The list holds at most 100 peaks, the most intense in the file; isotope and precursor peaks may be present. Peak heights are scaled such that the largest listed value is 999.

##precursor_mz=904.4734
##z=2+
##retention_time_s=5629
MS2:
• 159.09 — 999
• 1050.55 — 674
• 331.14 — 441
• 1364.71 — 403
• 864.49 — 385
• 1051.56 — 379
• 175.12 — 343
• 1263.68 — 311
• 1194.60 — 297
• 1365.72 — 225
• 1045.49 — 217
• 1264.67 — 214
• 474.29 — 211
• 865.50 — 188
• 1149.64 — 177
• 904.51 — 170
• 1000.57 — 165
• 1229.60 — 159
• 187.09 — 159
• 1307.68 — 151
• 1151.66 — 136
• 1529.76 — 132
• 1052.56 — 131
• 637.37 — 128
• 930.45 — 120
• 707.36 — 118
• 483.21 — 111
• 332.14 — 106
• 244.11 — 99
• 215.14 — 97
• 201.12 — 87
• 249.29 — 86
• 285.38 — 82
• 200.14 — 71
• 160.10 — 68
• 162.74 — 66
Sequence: SGWLTNVADNIFTTLR
Posterior probability: 0.99
Other contenders: none found
Modified residues: none
Elemental formula: C81H126N22O25
Intensity explained: 61%
Cleavages seen: 8 of 15
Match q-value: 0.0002
Protein's organism: Madurella mycetomatis
Order taken from the database: S1-W3, A8-D9, N10-I11, F12-L15
Matched peaks:
mz,ion
175.12,y1
637.37,y5
864.49,y7
1050.55,y9
1149.64,y10
1263.68,y11
1364.71,y12
331.14,b3
215.14,internal LT
244.11,internal GW
159.09,imm(W)
160.10,imm(W) isotope
332.14,b3 isotope
865.50,y7 isotope
1264.67,y11 isotope
1365.72,y12 isotope

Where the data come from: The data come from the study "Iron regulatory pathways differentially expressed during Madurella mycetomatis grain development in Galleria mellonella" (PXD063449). The sample was obtained from Madurella mycetomatis. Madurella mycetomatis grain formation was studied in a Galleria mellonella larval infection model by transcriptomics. The sample: strain: MM55; material: mycelia; treatment: iron limitation; time: 7 days; medium: iron-deplete yeast nitrogen base with glucose and glutamine, pH 6.5; extract: SDS lysate, FASP tryptic digest. Proteins were proteolysed with trypsin. The instrument in this experiment was Q Exactive; ions were fragmented by HCD.